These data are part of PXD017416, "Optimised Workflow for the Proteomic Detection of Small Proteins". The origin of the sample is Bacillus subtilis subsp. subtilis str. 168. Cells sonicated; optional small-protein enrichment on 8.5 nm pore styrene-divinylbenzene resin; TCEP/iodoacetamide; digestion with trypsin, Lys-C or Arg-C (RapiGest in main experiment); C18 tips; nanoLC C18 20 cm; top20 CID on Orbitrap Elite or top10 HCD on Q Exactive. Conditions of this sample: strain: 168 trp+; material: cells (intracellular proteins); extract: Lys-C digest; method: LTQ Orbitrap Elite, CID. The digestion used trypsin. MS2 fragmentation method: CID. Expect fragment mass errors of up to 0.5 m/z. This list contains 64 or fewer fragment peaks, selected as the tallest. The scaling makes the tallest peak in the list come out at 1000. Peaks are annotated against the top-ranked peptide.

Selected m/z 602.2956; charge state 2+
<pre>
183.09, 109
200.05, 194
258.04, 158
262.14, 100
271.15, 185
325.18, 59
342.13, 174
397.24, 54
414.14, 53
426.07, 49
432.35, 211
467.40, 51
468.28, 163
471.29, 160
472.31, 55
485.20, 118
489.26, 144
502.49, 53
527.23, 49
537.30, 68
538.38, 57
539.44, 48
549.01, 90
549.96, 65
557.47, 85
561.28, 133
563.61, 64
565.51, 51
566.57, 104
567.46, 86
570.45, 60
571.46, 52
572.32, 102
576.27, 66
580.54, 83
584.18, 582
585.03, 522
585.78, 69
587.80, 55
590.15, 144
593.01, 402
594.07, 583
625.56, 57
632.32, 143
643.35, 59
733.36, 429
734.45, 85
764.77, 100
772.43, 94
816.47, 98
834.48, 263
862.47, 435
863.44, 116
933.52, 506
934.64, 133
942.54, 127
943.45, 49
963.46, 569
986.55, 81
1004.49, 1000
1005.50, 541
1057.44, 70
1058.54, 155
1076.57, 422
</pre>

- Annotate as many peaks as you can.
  {"262.14": "y2", "432.35": "y4", "561.28": "y5", "632.32": "y6", "733.36": "y7", "862.47": "y8", "933.52": "y9", "467.40": "y9^2", "1004.49": "y10", "200.05": "b2", "271.15": "b3", "342.13": "b4", "471.29": "b5", "572.32": "b6", "643.35": "b7", "772.43": "b8", "942.54": "b10", "1057.44": "b11", "414.14": "y4-18", "986.55": "y10-18", "183.09": "b2-17", "325.18": "b4-17", "593.01": "precursor-18^2", "472.31": "b5 isotope", "734.45": "y7 isotope", "863.44": "y8 isotope", "934.64": "y9 isotope", "943.45": "b10 isotope", "1005.50": "y10 isotope"}

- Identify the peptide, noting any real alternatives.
  AQAAETAEGIDK (99%)